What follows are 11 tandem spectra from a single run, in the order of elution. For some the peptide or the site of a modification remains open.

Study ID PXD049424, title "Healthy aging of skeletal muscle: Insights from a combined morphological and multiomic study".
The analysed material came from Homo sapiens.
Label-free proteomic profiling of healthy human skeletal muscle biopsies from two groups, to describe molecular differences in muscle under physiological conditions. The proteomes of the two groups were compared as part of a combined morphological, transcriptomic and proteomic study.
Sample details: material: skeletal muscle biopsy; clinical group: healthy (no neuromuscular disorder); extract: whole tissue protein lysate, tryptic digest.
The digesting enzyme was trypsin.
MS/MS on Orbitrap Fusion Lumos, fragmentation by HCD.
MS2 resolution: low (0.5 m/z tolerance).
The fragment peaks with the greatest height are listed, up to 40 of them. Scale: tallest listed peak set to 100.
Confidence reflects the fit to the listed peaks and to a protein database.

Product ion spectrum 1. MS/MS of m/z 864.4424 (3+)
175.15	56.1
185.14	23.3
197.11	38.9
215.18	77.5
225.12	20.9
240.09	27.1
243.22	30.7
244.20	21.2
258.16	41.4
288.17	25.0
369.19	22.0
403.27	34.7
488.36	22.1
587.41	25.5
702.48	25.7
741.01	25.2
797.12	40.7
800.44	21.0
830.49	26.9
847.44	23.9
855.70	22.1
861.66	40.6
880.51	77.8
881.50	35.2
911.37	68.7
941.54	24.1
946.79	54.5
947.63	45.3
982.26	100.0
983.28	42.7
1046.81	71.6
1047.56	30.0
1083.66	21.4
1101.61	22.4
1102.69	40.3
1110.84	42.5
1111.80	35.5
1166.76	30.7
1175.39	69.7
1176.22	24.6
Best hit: EIKQEAAVELSQLRDPQ(deam)HDLDR, 50%; EIKQEAAVELSQ(deam)LRDPQHDLDR, 30%
The fragments leave the site open.
Interpreted peaks under the best match: y1 = 175.15, a2 = 215.18, b2-H2O = 225.12, b2 = 243.22, y3 = 403.27, y12++ = 741.01, b15-H2O++ or b15-NH3++ = 847.44, y7 = 881.50, y15++ = 911.37, a10 = 1083.66, y20++ = 1175.39

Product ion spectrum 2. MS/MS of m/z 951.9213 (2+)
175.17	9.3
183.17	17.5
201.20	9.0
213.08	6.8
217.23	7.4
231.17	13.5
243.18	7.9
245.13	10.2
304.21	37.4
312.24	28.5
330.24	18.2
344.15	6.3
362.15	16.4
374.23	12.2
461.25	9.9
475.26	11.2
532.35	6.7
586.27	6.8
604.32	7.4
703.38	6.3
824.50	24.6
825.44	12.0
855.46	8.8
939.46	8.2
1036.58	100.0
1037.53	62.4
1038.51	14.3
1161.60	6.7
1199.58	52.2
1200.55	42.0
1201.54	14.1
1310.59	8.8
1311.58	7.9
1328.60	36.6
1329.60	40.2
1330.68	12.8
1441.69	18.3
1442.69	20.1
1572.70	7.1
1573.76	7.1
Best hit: VTEMLEYPDYELDER picked at isotope +1, 85%
Chemical formula: C83H124N18O31S
Matched intensity: 72%
Interpreted peaks: y1 = 175.17, b2-H2O = 183.17, b2 = 201.20, y2 = 304.21, b3-H2O = 312.24, b3 = 330.24, b4 = 461.25, y4 = 532.35, b6 = 703.38, y6 = 824.50, y6 isotope = 825.44, y7 = 939.46, y8 = 1036.58, y8 isotope = 1037.53, y9 = 1199.58, y9 isotope = 1200.55, y10-H2O = 1310.59, y10 = 1328.60, y11 = 1441.69, y11 isotope = 1442.69, y12 = 1572.70, y12 isotope = 1573.76

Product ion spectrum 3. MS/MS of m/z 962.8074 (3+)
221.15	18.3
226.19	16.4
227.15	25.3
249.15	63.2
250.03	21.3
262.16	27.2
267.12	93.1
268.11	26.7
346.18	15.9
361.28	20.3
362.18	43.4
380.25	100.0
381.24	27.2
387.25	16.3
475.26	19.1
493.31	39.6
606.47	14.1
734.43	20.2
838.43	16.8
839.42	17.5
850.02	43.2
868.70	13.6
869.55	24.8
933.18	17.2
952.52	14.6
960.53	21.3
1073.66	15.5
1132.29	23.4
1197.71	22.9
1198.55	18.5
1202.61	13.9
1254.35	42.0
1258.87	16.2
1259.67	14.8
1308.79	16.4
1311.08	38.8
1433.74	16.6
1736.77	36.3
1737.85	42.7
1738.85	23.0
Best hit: EHIIIQWTKPESDGGNEISN(deam)YLVDK, 70%; EHIIIQWTKPESDGGN(deam)EISNYLVDK, 5%
The fragments leave the site open.
Interpreted peaks under the best match: b2-H2O = 249.15, y2 = 262.16, b2 = 267.12, y3 = 361.28, b3-H2O = 362.18, b3 = 380.25, b3 isotope = 381.24, b4-H2O = 475.26, b4 = 493.31, b5 = 606.47, b6 = 734.43, y7 = 839.42, y16++ = 869.55, y8 = 952.52, y20-H2O++ = 1132.29, y21++ = 1197.71, y22++ = 1254.35, y23++ = 1311.08, y16 = 1737.85, y16 isotope = 1738.85

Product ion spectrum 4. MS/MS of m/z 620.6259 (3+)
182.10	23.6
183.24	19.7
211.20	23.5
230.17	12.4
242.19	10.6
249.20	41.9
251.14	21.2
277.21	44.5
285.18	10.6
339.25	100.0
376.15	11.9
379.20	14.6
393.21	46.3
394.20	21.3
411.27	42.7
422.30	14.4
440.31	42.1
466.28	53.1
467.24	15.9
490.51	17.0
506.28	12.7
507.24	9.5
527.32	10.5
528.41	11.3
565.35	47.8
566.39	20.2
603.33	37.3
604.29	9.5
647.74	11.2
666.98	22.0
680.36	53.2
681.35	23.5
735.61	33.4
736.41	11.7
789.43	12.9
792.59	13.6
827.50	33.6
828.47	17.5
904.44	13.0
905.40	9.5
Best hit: FEIHFDDKFDVSFGR picked at isotope +1, 75%
Interpreted peaks: a2 = 249.20, b2 = 277.21, y3 = 379.20, y4 = 466.28, y4 isotope = 467.24, b4 = 527.32, y13+++ = 528.41, y5 = 565.35, y5 isotope = 566.39, b10++ = 647.74, y11++ = 666.98, y6 = 680.36, y6 isotope = 681.35, y12++ = 735.61, b6 = 789.43, y7 = 827.50, y7 isotope = 828.47, b7 = 904.44, b7 isotope = 905.40

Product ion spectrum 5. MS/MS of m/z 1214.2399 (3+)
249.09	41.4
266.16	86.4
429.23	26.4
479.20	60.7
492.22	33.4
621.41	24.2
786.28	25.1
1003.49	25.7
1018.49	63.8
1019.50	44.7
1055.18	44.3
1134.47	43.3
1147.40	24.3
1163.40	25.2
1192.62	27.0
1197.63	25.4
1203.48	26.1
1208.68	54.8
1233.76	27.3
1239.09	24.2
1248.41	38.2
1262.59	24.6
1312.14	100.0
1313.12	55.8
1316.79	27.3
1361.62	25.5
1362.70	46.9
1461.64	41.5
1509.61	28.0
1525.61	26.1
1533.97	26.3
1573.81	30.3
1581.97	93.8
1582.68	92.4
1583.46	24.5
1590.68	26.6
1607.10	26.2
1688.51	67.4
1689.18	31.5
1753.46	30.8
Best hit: HQYYN(deam)QEWTLWDRFEVQGLQPNGEEMTLK, 25%; HQYYNQ(deam)EWTLWDRFEVQGLQPNGEEMTLK, 20%; HQYYNQEWTLWDRFEVQ(deam)GLQPNGEEMTLK, 15%; HQYYNQEWTLWDRFEVQGLQPNGEEMTLK picked at isotope +1, 15%
Interpreted peaks under the best match: b2-NH3 = 249.09, b2 = 266.16, b3 = 429.23, y4 = 492.22, y5 = 621.41, y9 = 1018.49, y9 isotope = 1019.50, b17++ = 1163.40, precursor-H2O+++ = 1208.68, b19-H2O++ = 1239.09, b19++ = 1248.41, b20++ = 1312.14, y12 = 1316.79, y25++ = 1525.61, y26++ = 1607.10, y27++ = 1688.51

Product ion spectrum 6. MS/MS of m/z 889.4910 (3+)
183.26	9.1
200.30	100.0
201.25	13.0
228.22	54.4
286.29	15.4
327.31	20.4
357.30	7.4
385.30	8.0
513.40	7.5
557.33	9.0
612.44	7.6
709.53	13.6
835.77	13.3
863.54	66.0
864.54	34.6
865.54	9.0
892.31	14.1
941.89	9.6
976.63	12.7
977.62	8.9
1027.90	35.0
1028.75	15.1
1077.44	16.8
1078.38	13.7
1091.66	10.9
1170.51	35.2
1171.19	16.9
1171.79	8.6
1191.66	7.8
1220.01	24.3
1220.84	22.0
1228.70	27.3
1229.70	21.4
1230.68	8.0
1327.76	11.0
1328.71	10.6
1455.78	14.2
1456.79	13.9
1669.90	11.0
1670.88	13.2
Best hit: NIVGEVGDVITIQ(deam)VHDIPGPPTGPIK, 45%; NIVGEVGDVITIQVHDIPGPPTGPIK picked at isotope +1, 45%
Interpreted peaks under the best match: a2 = 200.30, b2 = 228.22, b3 = 327.31, y3 = 357.30, b5 = 513.40, y7 = 709.53, y16++ = 835.77, y9 = 863.54, y9 isotope = 864.54, y17++ = 892.31, y18++ or b18-H2O++ = 941.89, y10 = 976.63, y10 isotope = 977.62, y20++ or b20++ = 1027.90, y21++ = 1077.44, y11 = 1091.66, y23++ = 1170.51, y24++ = 1220.01, y12 = 1228.70, y12 isotope = 1229.70, y13 = 1327.76, y13 isotope = 1328.71, y16 = 1670.88

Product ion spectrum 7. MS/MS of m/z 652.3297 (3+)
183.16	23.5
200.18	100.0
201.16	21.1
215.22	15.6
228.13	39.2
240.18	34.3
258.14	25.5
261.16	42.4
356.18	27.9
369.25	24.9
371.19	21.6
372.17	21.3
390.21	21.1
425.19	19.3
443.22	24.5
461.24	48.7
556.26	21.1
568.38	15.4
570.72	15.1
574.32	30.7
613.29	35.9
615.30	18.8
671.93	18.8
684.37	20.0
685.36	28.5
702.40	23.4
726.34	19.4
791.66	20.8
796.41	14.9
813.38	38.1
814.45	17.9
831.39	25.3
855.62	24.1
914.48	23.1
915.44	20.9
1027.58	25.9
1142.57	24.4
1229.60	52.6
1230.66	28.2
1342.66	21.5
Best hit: unknown

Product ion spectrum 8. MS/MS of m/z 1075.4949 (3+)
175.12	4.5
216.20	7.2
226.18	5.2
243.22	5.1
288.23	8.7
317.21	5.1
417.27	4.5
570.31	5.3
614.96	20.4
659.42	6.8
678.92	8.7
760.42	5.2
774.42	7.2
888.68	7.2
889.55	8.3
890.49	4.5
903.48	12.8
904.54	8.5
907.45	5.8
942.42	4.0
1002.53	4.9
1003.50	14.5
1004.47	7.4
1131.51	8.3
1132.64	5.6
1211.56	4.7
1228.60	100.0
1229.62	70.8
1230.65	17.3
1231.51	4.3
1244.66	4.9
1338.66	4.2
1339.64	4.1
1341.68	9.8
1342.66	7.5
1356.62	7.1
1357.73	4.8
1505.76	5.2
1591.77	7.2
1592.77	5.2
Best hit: SQTSQDLFSYQALYSYIPQNDDELELR picked at isotope +1, 35%; SQTSQDLFSYQALYSYIPQ(deam)NDDELELR, 25%; SQTSQDLFSYQ(deam)ALYSYIPQNDDELELR, 10%; SQTSQDLFSYQALYSYIPQN(deam)DDELELR, 10%
Interpreted peaks under the best match: y1 = 175.12, b2 = 216.20, y2 = 288.23, b3 = 317.21, y3 = 417.27, y10++ = 614.96, y5 = 659.42, b12++ = 678.92, b7 = 760.42, y6 = 774.42, y7 = 889.55, b8 = 907.45, b16++ = 942.42, y8 = 1003.50, y8 isotope = 1004.47, y9 = 1131.51, y9 isotope = 1132.64, y10-NH3 = 1211.56, y10 = 1228.60, y10 isotope = 1229.62, y11 = 1341.68, y11 isotope = 1342.66, b12 = 1356.62, b12 isotope = 1357.73, y13 = 1591.77, y13 isotope = 1592.77

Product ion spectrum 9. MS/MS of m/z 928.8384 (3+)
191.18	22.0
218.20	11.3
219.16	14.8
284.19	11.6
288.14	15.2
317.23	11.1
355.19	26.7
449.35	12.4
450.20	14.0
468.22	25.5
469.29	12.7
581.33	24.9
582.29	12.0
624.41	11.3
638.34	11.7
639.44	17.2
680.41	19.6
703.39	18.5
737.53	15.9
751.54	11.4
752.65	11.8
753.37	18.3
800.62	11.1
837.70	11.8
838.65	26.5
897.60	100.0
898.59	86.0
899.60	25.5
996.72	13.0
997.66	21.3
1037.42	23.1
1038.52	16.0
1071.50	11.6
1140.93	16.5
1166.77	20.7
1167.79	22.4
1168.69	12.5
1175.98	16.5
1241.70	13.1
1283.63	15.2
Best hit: AFSEADMERPLQELGLVPSAVLIVAK picked at isotope +1, 75%; AFSEADMERPLQ(deam)ELGLVPSAVLIVAK, 15%
The extra dalton could be deamidation or an isotope peak.
Interpreted peaks under the best match: a2 = 191.18, y2 = 218.20, b2 = 219.16, b3-H2O = 288.14, y3 = 317.23, y9++ = 449.35, b11++ or y6-H2O = 624.41, y8 = 800.62, y9 = 897.60, y10 = 996.72, b9 = 1037.42, b9 isotope = 1038.52, b20++ = 1071.50, y12 = 1166.77, b24++ or y24++ = 1283.63

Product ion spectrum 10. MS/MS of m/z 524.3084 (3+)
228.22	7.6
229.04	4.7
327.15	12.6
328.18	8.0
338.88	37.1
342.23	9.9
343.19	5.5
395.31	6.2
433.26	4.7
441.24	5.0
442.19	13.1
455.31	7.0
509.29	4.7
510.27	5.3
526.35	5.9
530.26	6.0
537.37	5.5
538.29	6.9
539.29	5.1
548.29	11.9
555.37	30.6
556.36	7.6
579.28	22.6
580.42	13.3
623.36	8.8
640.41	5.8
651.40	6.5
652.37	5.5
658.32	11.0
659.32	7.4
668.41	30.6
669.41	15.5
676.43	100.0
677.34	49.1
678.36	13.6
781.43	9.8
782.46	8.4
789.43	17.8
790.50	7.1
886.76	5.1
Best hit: IN(deam)VLDLIIPPSFTK, 90%
Chemical formula: C75H123N15O21
Matched intensity: 48%
Interpreted peaks: y6++ = 338.88, b4 = 441.24, b5-H2O = 538.29, y5 = 579.28, b6-H2O = 651.40, y6-H2O = 658.32, y6 = 676.43, y6 isotope = 677.34, y7 = 789.43, y7 isotope = 790.50

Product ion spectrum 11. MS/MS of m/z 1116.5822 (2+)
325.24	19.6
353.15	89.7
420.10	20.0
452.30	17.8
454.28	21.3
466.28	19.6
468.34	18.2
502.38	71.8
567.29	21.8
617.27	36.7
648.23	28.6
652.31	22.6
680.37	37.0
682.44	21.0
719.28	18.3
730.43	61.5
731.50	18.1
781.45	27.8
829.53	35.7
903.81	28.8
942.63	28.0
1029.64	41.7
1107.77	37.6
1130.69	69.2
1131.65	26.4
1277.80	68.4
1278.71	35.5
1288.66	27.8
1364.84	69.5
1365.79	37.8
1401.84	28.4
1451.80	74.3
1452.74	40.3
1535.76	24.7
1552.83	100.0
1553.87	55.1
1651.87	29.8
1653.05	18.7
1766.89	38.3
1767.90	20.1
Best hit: D(-h2o)AAIIDVTSSFTSLVLDNVNR, 80%
Interpreted peaks: a4 = 325.24, b4 = 353.15, b5 = 466.28, y4 = 502.38, y5 = 617.27, a7 = 652.31, b7 = 680.37, y6 = 730.43, y6 isotope = 731.50, b8 = 781.45, y7 = 829.53, y8 = 942.63, y9 = 1029.64, precursor-H2O++ = 1107.77, y10 = 1130.69, y10 isotope = 1131.65, y11 = 1277.80, y11 isotope = 1278.71, y12 = 1364.84, y12 isotope = 1365.79, y13 = 1451.80, y13 isotope = 1452.74, y14-NH3 = 1535.76, y14 = 1552.83, y14 isotope = 1553.87, y15 = 1651.87, y15 isotope = 1653.05, y16 = 1766.89, y16 isotope = 1767.90